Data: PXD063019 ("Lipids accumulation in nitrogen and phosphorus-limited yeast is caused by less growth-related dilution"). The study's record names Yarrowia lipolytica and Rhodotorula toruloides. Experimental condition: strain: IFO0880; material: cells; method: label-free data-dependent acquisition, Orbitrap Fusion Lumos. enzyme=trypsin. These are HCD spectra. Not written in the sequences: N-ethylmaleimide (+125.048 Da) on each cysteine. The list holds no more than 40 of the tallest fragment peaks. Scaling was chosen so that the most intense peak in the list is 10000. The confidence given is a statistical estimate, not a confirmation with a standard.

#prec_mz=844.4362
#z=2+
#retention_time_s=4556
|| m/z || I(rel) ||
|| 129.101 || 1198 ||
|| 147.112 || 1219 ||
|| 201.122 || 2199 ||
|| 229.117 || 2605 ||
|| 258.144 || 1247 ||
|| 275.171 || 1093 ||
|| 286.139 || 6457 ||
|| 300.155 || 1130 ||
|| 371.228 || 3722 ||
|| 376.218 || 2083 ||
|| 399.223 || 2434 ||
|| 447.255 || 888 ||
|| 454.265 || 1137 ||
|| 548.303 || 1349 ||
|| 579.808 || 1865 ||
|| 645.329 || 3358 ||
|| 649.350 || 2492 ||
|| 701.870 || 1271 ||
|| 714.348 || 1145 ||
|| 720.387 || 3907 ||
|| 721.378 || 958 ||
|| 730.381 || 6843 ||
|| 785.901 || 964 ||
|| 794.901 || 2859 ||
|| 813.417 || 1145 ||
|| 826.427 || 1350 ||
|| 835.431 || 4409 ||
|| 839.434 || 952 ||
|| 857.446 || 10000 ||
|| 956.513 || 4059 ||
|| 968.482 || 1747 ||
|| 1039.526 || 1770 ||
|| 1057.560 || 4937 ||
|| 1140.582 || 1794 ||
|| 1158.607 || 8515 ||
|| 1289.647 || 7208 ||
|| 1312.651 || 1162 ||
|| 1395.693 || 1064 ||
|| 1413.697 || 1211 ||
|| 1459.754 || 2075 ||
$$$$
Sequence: VEGLMTTVHATTATQK - confident
Chemical formula: C71H122N20O25S
Matched intensity: 96%
Cleavages seen: 15 of 15
Assigned peaks: y1-H2O+ (129.101); y1+ (147.112); a2+ (201.122); b2+ (229.117); a3+ (258.144); y2+ (275.171); b3+ (286.139); internal EGL (300.155); a4+ (371.228); y3+ (376.218); b4+ (399.223); y4+ (447.255); y5+ (548.303); y11++ (579.808); y12++ (645.329); y6+ (649.350); y13++ (701.870); b7-H2O+ (714.348); y7+ (720.387); y14-H2O++ (721.378); y14++ (730.381); y15-H2O++ (785.901); y15++ (794.901); b8-H2O+ (813.417); precursor-H2O++ (835.431); y8-H2O+ (839.434); y8+ (857.446); y9+ (956.513); b9+ (968.482); b10+ (1039.526); y10+ (1057.560); y11+ (1158.607); y12+ (1289.647); b13+ (1312.651); b14-H2O+ (1395.693); b14+ (1413.697); y14+ (1459.754)